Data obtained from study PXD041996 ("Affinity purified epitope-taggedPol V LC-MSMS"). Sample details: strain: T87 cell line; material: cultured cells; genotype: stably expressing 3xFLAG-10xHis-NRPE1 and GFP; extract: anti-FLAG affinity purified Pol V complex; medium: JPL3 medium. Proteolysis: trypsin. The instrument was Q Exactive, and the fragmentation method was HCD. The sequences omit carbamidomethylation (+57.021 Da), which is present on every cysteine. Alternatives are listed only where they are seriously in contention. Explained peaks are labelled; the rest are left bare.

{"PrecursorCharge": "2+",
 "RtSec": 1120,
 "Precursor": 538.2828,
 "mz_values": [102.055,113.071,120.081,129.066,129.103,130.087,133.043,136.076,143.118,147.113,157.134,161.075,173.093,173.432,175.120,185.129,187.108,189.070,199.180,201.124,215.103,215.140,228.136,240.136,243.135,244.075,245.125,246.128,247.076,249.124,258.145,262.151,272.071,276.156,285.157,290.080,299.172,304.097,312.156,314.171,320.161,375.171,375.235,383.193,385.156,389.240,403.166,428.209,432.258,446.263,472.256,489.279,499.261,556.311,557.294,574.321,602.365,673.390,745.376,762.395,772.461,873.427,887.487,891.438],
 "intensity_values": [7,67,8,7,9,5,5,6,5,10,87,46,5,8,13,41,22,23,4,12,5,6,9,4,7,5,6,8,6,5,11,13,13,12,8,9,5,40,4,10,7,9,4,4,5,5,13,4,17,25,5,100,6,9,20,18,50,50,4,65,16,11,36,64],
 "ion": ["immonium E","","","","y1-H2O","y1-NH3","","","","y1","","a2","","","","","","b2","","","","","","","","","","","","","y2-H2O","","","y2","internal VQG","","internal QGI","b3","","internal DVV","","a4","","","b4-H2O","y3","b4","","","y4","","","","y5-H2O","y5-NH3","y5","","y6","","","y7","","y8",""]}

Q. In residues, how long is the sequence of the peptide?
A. 10 residues.

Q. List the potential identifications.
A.
1. GMDVVQGIEK, probability 90%

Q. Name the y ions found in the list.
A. y1, y2, y3, y4, y5, y6, y7 and y8.

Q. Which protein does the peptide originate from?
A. Peptidyl-prolyl cis-trans isomerase CYP71 (CYP71, Q8W4D0), residues 599 to 608 (other genes whose proteins hold it: 3).

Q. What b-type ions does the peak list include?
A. b2, b3 and b4.

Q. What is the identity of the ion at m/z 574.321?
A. The peak at m/z 574.321 is y5: the last 5 residues (QGIEK), charge 1+.